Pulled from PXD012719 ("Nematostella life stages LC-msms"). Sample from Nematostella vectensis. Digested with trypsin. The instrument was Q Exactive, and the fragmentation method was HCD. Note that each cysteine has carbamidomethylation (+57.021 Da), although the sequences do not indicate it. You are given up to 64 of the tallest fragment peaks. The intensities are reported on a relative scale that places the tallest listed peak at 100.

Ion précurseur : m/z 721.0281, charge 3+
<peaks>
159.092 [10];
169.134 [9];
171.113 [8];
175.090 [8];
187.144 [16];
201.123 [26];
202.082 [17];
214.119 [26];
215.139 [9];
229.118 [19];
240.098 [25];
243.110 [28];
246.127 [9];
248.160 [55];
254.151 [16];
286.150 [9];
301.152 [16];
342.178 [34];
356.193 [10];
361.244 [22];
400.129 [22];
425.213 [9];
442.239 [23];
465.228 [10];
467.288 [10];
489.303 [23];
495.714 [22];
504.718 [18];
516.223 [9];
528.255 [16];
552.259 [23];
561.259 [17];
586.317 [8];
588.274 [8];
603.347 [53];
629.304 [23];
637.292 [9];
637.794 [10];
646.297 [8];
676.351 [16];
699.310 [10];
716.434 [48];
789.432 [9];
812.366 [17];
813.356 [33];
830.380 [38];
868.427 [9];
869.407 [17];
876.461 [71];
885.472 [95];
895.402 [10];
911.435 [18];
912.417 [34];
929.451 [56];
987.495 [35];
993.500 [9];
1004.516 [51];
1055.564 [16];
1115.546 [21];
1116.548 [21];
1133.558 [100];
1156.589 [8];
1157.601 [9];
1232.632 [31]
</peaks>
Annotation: 159.092 imm(W) | 187.144 int LT-CO | 201.123 int VE-CO | 202.082 int SN | 214.119 b2 | 215.139 int LT | 229.118 int VE | 243.110 int NQ | 248.160 y2 | 301.152 int SNV | 342.178 b3 | 356.193 int LNQ | 361.244 y3 | 489.303 y4 | 516.223 int QCLN | 528.255 b4 | 586.317 y5-NH3 | 603.347 y5 | 629.304 b5 | 699.310 b6-NH3 | 716.434 y6 | 812.366 b7-H2O | 813.356 b7-NH3 | 830.380 b7 | 876.461 y7 | 911.435 b8-H2O | 912.417 b8-NH3 | 929.451 b8 | 987.495 y8-NH3 | 1004.516 y8 | 1115.546 y9-H2O | 1116.548 y9-H2O iso1 | 1133.558 y9 | 1232.632 y10
Rank 1: VNQWTSNVVEQCLNQLTK 0.99
Molecular formula: C92H149N27O31S | Monoisotopic mass: 2160.0634 Da | Matched intensity: 68% | Source protein: Dynein light chain Tctex-type 1 (NEMVEDRAFT_v1g208897, A7S9M2) | Species: Nematostella vectensis | Observed mass: 2160.062 Da